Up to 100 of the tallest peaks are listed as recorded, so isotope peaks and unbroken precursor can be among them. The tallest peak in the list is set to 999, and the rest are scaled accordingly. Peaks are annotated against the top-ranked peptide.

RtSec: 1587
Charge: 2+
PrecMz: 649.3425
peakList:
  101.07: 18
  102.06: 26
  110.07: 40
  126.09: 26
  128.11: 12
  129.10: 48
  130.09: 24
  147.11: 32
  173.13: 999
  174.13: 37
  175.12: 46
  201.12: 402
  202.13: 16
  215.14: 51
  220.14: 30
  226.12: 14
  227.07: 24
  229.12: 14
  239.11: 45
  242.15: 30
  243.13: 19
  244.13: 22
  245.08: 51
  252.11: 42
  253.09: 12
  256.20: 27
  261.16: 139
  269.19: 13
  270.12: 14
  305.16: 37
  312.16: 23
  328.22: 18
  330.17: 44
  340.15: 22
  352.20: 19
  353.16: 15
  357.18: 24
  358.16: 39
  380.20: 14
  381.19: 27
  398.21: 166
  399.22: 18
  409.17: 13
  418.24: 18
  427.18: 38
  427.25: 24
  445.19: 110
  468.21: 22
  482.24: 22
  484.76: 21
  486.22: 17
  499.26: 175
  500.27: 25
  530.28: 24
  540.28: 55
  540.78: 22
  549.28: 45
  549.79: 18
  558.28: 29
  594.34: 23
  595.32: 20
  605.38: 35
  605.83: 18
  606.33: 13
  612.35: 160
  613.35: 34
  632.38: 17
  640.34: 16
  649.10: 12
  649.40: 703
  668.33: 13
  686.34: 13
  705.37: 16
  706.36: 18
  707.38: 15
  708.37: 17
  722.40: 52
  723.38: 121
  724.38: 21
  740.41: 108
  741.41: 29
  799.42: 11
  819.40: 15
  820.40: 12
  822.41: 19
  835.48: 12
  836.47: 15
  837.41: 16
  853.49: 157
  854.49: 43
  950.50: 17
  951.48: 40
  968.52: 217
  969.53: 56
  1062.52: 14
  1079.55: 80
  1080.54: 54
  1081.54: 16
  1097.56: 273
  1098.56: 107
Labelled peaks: y1 +K = 147.11; y2 +N = 261.16; y3 +H = 398.21; y4 +T = 499.26; y5 +L = 612.35; y6 +Q = 740.41; y7 +L = 853.49; y7++ = 427.25; y8 +D = 968.52; y8++ = 484.76; y9 +E = 1097.56; y9++ = 549.28; y10++ +L = 605.83; b2 +SL = 201.12; b3 +E = 330.17; b4 +D = 445.19; b5 +L = 558.28; b6 +Q = 686.34; b7 +L = 799.42; y1-H2O = 129.10; y1-NH3 = 130.09; y2-NH3 = 244.13; y3-H2O = 380.20; y3-NH3 = 381.19; y4-NH3 = 482.24; y5-H2O = 594.34; y5-NH3 = 595.32; y6-H2O = 722.40; y6-NH3 = 723.38; y7-H2O = 835.48; y7-NH3 = 836.47; y7-H2O++ = 418.24; y8-H2O = 950.50; y8-NH3 = 951.48; y9-H2O = 1079.55; b3-H2O = 312.16; b4-H2O = 427.18; b6-H2O = 668.33; a2 = 173.13; a5 = 530.28; precursor-H2O++ = 640.34; internal LT = 215.14; internal ED-H2O = 227.07; internal DL = 229.12; internal TH = 239.11; internal LQ = 242.15; internal LE = 243.13; internal ED = 245.08; internal HN = 252.11; internal LED-H2O = 340.15; internal LTH = 352.20; internal THN = 353.16; internal DLQ = 357.18; internal LED = 358.16; internal EDLQ = 486.22; imm Q = 101.07; imm E = 102.06; imm H = 110.07; a2 isotope = 174.13; b2 isotope = 202.13; y3 isotope = 399.22; y4 isotope = 500.27; y9++ isotope = 549.79; y10++ isotope = 606.33; y5 isotope = 613.35; y6-NH3 isotope = 724.38; y6 isotope = 741.41; y7 isotope = 854.49; y8 isotope = 969.53; y9 isotope = 1098.56
Top candidate: SLEDLQLTHNK
Estimated probability: 99%
Mods: none
Backbone bonds with an ion: 10 of 10
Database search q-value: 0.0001
Source protein: Lumican (LUM, P51884)
Order taken from the database: none

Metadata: The analysed material came from Homo sapiens. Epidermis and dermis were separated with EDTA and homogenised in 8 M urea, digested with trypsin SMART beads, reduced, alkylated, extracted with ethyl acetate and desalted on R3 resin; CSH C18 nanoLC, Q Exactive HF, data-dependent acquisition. The protease used was trypsin.